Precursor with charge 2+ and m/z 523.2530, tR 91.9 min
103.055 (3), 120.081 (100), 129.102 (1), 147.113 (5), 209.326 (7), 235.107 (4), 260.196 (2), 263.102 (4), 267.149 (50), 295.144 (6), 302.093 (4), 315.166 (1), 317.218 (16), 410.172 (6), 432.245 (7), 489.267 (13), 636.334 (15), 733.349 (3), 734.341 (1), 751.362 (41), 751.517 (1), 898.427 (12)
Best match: FFDFGN[Deamidated]GLK (0.99)
Formula: C51H68N10O14 | Monoisotopic mass: 1044.4916 Da | Share of listed intensity explained: 95% | Bond coverage: 8 of 8 | Source protein: Aldo/keto reductase (BSQ49_00595, A0A3Q8C8E5) | Protein positions: 4-12 | Observed mass: 1044.491 Da
Annotated peaks: 120.081 (F immonium); 267.149 (a2); 751.362 (y7); 317.218 (y3); 636.334 (y6); 489.267 (y5); 898.427 (y8); 432.245 (y4); 295.144 (b2); 410.172 (b3); 147.113 (y1); 263.102 (FD internal); 235.107 (FD-CO internal); 733.349 (y7-H2O); 260.196 (y2); 734.341 (y7-NH3); 129.102 (y1-H2O)

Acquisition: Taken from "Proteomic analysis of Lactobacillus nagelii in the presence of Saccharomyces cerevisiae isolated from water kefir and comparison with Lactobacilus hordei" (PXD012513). The sample: organism: Liquorilactobacillus hordei; strain: TMW 1.1822; material: whole culture cells; treatment: none (single culture); time: 10 hour; medium: water kefir medium. Enzyme: trypsin. Instrument = Q Exactive HF; fragmentation = HCD.